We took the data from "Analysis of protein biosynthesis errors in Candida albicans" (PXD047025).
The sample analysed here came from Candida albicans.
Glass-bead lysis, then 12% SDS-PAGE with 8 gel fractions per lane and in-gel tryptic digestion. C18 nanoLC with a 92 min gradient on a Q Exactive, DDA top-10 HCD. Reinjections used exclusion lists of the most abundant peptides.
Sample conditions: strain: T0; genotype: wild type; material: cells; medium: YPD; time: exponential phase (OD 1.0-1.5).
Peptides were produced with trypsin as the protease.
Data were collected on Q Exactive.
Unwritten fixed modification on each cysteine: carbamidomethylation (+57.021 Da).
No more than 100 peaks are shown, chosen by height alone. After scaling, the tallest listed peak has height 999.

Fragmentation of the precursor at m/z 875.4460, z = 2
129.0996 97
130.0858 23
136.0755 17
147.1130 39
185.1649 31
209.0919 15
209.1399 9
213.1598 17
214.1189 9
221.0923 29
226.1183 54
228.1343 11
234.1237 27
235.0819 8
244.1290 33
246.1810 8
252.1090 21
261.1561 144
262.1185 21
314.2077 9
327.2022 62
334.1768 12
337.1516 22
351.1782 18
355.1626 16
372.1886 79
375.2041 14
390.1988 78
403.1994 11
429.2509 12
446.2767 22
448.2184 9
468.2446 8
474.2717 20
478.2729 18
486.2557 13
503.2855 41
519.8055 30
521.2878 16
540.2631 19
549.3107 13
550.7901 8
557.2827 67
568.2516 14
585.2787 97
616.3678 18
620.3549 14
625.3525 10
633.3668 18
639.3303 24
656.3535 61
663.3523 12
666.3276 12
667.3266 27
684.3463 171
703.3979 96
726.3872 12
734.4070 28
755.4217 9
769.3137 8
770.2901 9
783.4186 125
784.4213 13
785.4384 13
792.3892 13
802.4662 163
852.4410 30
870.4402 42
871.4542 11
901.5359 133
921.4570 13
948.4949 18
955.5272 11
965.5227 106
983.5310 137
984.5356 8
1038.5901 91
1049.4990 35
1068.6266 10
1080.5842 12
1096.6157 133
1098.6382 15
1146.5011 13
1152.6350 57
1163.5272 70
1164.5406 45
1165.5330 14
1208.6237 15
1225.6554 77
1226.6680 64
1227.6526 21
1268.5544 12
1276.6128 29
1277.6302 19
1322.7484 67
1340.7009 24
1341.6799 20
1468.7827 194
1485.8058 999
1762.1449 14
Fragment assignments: 147.1130 (y1) | 246.1810 (y2) | 478.2729 (y4) | 549.3107 (y5) | 663.3523 (y6) | 792.3892 (y7) | 1049.4990 (y9) | 1163.5272 (y10) | 1276.6128 (y11) | 213.1598 (b2) | 327.2022 (b3) | 474.2717 (b4) | 130.0858 (y1-NH3) | 1146.5011 (y10-NH3) | 185.1649 (a2) | 446.2767 (a4) | 1164.5406 (y10 isotope)
Leading candidate: IVNFINEQENATMVK
Posterior probability: 90%
Molecular formula: C76H124N20O25S
Theoretical neutral mass: 1748.8767 Da
Precursor error: +0.4 ppm
Backbone bonds with an ion: 11 of 14
Source protein: F-actin-capping protein subunit alpha (CAP01, Q5A893)
Location: 220-234
Residues the ladder does not order: I1-V2, E7-Q8, T12-M13